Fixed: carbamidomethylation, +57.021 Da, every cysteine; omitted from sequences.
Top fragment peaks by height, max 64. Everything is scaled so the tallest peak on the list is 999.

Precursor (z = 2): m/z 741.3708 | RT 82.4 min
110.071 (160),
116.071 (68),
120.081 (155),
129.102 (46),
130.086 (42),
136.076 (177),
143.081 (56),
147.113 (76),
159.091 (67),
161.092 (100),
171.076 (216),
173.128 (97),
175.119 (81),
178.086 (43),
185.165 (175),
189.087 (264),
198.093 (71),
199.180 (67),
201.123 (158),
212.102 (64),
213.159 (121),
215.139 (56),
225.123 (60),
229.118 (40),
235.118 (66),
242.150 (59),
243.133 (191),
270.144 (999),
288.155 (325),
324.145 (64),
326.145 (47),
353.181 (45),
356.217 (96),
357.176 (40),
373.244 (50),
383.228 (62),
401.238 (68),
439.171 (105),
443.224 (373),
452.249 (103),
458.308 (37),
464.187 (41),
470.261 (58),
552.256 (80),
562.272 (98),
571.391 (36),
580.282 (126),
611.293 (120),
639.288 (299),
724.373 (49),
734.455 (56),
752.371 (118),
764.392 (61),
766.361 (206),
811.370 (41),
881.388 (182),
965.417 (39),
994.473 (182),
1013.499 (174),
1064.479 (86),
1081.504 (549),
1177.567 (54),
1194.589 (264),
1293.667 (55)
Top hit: STVLSLDWHPNNV 99%
PTMs: none
Neutral mass: 1480.727 Da
Stretches of unproven order: S1-T2, P10-V13
Peak assignments:
- immonium H, 110.071
- immonium W, 159.091
- a2, 161.092
- b2-H2O, 171.076
- int(TV-CO), 173.128
- int(VL-CO), 185.165
- b2, 189.087
- int(TV), 201.123
- int(PN), 212.102
- int(VL), 213.159
- int(LD), 229.118
- int(HP), 235.118
- b3-H2O, 270.144
- b3, 288.155
- int(WH), 324.145
- int(PNN), 326.145
- a4, 373.244
- b4-H2O, 383.228
- b4, 401.238
- int(DWH), 439.171
- y4, 443.224
- b5-H2O, 470.261
- int(LDWH), 552.256
- y5, 580.282
- y6, 766.361
- y7, 881.388
- y8, 994.473
- y9-NH3, 1064.479
- y9, 1081.504
- y10-NH3, 1177.567
- y10, 1194.589
- y11, 1293.667

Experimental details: Source species: Homo sapiens. The sample: material: saliva; clinical group: healthy; fraction: 8. For these spectra the fragmentation method was HCD.